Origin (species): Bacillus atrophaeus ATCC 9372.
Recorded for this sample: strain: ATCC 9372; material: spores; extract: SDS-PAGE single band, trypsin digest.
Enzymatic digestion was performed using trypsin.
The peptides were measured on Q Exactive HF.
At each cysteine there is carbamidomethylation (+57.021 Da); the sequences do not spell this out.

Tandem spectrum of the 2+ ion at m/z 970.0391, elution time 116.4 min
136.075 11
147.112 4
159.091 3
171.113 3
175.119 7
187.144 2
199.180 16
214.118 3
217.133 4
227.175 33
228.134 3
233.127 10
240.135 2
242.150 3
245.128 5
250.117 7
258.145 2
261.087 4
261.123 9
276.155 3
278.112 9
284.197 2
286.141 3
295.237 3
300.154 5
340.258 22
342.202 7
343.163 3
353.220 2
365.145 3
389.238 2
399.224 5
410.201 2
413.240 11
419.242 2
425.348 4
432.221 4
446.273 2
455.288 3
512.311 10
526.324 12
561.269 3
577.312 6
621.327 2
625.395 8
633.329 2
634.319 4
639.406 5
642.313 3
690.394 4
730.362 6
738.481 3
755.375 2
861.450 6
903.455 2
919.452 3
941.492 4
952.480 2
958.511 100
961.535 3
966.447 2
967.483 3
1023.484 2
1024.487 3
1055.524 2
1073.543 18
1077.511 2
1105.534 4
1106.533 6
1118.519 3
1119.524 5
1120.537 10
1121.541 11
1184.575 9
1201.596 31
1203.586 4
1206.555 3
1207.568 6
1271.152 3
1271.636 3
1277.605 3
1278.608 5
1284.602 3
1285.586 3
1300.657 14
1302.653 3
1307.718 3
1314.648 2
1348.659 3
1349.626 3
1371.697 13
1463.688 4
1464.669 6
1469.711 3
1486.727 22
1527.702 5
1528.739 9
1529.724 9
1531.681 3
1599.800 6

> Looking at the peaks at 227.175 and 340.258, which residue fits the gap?
The residue mass of leucine or isoleucine (L/I) is 113.084, which matches the gap of 113.083.

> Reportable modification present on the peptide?
The answer is no.

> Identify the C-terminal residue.
Arginine (R).

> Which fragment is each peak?
175.119 (y(1)), 419.242 (y(3)), 577.312 (y(5)), 690.394 (y(6)), 861.450 (y(8)), 958.511 (y(9)), 1073.543 (y(10)), 1201.596 (y(11)), 1300.657 (y(12)), 1371.697 (y(13)), 1486.727 (y(14)), 1599.800 (y(15)), 227.175 (b(2)), 340.258 (b(3)), 639.406 (b(6)), 738.481 (b(7)), 941.492 (y(9)-NH3), 1055.524 (y(10)-H2O), 1184.575 (y(11)-NH3), 1469.711 (y(14)-NH3), 199.180 (a(2)), 171.113 (internal-AV), 228.134 (internal-VQ), 286.141 (internal-DAV), 300.154 (internal-IDA), 342.202 (internal-LID), 343.163 (internal-VQD), 399.224 (internal-IDAV), 413.240 (internal-LIDA), 455.288 (internal-LLID)

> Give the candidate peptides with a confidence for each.
1. LLLIDAVQDPGNLGTMIR, 0.99

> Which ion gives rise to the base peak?
For m/z 958.511, the assignment is y(9): the last 9 residues (PGNLGTMIR), charge 1+.

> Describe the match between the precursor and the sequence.
From the calculated m/z, 970.0377, an error of +1.5 ppm follows.

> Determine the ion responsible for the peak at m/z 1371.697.
The ion y(13) accounts for m/z 1371.697: the last 13 residues (AVQDPGNLGTMIR), charge 1+.

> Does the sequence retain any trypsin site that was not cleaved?
Missed cleavages: none.